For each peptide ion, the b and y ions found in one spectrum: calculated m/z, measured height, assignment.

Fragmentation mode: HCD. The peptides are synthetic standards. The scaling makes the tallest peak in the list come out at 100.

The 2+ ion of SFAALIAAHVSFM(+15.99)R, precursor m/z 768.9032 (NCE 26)
175.119 14 y1
235.108 17 b2
306.145 29 b3
377.182 64 b4
467.732 6 y8^2
469.223 8 y3
490.266 61 b5
524.274 20 y9^2
556.255 30 y4
580.816 19 y10^2
603.350 24 b6
616.334 28 y11^2
651.853 27 y12^2
655.323 17 y5
674.387 22 b7
745.424 13 b8
792.382 48 y6
863.419 56 y7
882.483 11 b9
934.456 100 y8
981.552 15 b10
1047.540 58 y9
1160.625 22 y10
1302.699 7 y12

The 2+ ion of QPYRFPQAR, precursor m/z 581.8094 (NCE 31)
175.119 100 y1
226.119 7 b2
246.156 10 y2
374.215 2 y3
395.206 3 b6^2
469.254 12 y7^2
471.267 75 y4
494.754 13 b8^2
517.780 20 y8^2
545.283 4 b4
618.336 58 y5
692.352 8 b5
789.404 14 b6
917.463 7 b7
937.500 3 y7
988.500 28 b8

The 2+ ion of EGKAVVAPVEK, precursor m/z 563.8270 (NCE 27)
147.113 25 y1
276.155 22 y2
315.166 15 b3
376.719 9 b8^2
386.203 38 b4
470.795 42 y9^2
472.277 50 y4
485.272 34 b5
499.306 33 y10^2
543.314 53 y5
584.340 14 b6
642.382 96 y6
655.377 11 b7
741.451 82 y7
812.488 100 y8
851.499 14 b9
980.541 14 b10

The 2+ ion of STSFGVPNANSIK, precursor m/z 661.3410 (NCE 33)
147.113 3 y1
189.087 7 b2
260.197 1 y2
276.119 3 b3
347.229 3 y3
372.206 5 y7^2
461.272 5 y4
480.209 2 b5
532.309 5 y5
579.277 6 b6
646.352 3 y6
743.405 100 y7
842.473 6 y8
899.495 20 y9
1046.563 6 y10
1133.595 5 y11

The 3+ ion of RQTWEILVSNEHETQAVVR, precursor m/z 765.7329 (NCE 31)
175.119 56 y1
464.256 11 b7^2
470.254 78 y8^2
591.797 22 y10^2
635.313 44 y11^2
673.399 100 y6
684.847 22 y12^2
701.337 78 b5
741.389 22 y13^2
747.378 33 b12^2
802.442 89 y7
811.900 33 b13^2
814.421 89 b6
927.505 89 b7
939.501 78 y8
1026.573 44 b8
1068.543 22 y9
1269.618 56 y11
1356.691 44 b11

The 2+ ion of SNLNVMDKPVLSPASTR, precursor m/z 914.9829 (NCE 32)
175.119 5 y1
202.082 32 b2
315.166 17 b3
363.199 2 y3
429.209 25 b4
464.267 2 y9^2
528.278 20 b5
531.289 17 y5
618.321 18 y6
651.348 4 y12^2
659.318 4 b6
700.882 5 y13^2
731.405 9 y7
757.903 6 y14^2
774.345 3 b7
814.445 6 y15^2
830.473 4 y8
871.467 2 y16^2
902.440 1 b8
927.526 100 y9
1055.621 29 y10
1170.648 22 y11
1211.645 1 b11
1298.677 2 b12
1301.688 32 y12
1400.757 9 y13
1514.800 7 y14

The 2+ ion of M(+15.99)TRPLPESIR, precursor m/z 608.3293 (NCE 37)
175.119 46 y1
249.090 7 b2
375.235 25 y3
405.191 4 b3
484.288 14 y8^2
534.812 21 y9^2
601.330 39 y5
615.328 11 b5
714.414 4 y6
811.467 100 y7
841.424 7 b7
928.456 11 b8

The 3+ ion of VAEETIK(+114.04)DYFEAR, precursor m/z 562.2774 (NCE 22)
171.113 34 b2
175.119 2 y1
246.156 6 y2
261.637 3 y4^2
300.155 8 b3
343.169 3 y5^2
375.199 13 y3
400.682 2 y6^2
429.198 6 b4
443.237 5 b7^2
500.751 11 b8^2
521.751 22 y7^2
522.267 39 y4
530.246 4 b5
578.293 10 y8^2
582.283 6 b9^2
628.817 22 y9^2
643.330 9 b6
655.817 2 b10^2
685.330 15 y5
693.338 21 y10^2
757.860 100 y11^2
793.378 71 y12^2
800.357 20 y6
885.468 1 b7
1000.495 4 b8
1042.495 5 y7

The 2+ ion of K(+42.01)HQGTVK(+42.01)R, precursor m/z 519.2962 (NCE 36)
175.119 12 y1
308.172 100 b2
434.243 47 y7^2
436.230 11 b3
602.362 65 y5
730.421 94 y6
867.480 9 y7